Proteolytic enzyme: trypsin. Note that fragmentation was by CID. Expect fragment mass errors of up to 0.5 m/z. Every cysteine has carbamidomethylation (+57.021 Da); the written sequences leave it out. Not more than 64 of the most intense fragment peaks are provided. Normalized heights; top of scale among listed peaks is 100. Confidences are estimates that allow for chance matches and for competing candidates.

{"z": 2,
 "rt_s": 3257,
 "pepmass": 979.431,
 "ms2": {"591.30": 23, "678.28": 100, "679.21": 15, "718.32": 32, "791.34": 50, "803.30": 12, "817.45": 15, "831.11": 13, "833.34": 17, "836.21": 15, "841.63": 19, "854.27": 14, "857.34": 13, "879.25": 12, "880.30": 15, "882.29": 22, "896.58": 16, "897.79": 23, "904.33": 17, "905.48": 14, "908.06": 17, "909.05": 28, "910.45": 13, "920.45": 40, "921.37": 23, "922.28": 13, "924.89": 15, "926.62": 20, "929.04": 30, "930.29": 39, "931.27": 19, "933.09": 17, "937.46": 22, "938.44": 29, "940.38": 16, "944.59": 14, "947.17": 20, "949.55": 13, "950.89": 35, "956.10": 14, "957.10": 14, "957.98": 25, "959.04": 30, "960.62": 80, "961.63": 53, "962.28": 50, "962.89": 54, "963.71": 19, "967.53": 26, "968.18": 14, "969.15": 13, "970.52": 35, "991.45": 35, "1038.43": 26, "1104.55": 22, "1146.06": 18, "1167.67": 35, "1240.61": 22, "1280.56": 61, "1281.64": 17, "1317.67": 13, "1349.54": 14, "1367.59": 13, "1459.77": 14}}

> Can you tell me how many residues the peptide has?
Peptide length = 15 residues.

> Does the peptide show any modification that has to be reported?
No, none to report.

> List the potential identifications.
LYCCQELAEISQQCR, probability 99%

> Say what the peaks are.
y5+ (678.28); b10+ (1280.56); y6+ (791.34); y7+ (920.45); y8+ (991.45); parent-H2O++ (970.52); b7+ (967.53); b8+ (1038.43); y7+ iso1 (921.37); y4+ (591.30); y9+ (1104.55); b10+ iso1 (1281.64); b6-H2O+ (836.21); y5+ iso1 (679.21); b6+ (854.27); b11-H2O+ (1349.54); b11+ (1367.59)